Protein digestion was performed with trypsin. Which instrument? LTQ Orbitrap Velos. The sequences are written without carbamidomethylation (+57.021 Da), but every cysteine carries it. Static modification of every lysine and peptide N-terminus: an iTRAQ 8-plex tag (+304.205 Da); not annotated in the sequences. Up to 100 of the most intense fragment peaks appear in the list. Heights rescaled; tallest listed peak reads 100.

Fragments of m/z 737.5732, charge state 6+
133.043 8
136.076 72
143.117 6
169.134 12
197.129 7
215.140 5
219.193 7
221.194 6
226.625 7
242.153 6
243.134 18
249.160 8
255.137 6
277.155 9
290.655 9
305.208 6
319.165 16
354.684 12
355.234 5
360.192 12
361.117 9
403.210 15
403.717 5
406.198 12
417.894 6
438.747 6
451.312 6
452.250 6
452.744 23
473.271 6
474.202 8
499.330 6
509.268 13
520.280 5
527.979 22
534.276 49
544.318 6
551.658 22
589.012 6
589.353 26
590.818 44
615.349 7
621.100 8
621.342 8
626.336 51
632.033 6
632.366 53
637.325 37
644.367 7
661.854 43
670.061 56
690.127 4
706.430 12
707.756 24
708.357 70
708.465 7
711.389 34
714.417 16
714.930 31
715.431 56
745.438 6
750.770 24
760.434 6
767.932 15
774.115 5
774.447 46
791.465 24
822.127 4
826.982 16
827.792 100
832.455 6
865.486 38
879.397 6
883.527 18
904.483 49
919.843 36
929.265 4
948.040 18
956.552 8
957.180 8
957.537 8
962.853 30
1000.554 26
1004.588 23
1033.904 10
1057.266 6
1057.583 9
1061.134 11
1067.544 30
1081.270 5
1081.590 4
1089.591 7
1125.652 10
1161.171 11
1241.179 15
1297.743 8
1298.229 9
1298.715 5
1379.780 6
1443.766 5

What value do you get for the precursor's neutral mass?
4419.396 Da, from (m/z − 1.00728) × 6.

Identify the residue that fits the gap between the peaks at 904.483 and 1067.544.
A residue mass of 163.063, that of tyrosine (Y), matches the observed gap of 163.061.

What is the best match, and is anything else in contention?
M(ox)GAGAPVYLAAVLEYLCAEILELAGNAARDNKK
ID confidence: confident, 99%
Alternative assignments: -

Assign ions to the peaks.
y1+ = 451.31; y3++ = 499.33; y9++ = 791.47; y9+++ = 527.98; y10++ = 826.98; y10+++ = 551.66; y11++ = 883.53; y11+++ = 589.35; y12++ = 948.04; y12+++ = 632.37; y13++ = 1004.59; y13+++ = 670.06; y14++ = 1061.13; y14+++ = 707.76; y15++ = 1125.65; y15+++ = 750.77; y16++ = 1161.17; y16+++ = 774.45; y17++ = 1241.18; y17+++ = 827.79; y18+++ = 865.49; y19+++ = 919.84; y20++ = 1443.77; y20+++ = 962.85; y21+++ = 1000.55; b1+ = 452.25; b2+ = 509.27; b4+ = 637.33; b5+ = 708.36; b7+ = 904.48; b8+ = 1067.54; b5-CH4SO+ = 644.37; internal PV-CO = 169.13; internal PV = 197.13; internal LE-CO = 215.14; internal LE = 243.13; internal YL-CO = 249.16; internal YL = 277.16; internal LAAV = 355.23; internal PVY = 360.19; internal CAE = 361.12; internal LEY = 406.20; internal PVYL = 473.27; internal LCAE = 474.20; internal PVYLAA = 615.35; C(cam) immonium = 133.04; Y immonium = 136.08

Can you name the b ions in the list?
b1, b2, b4, b5, b7 and b8.

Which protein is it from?
Histone H2A (PTTT1_LOCUS54845, A0A8J9X9J9), residues 45 to 77.

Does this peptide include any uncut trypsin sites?
2 left uncut: after R29 and K32.

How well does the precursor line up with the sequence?
m/z calculated: 737.5750. Resulting error: -2.4 ppm.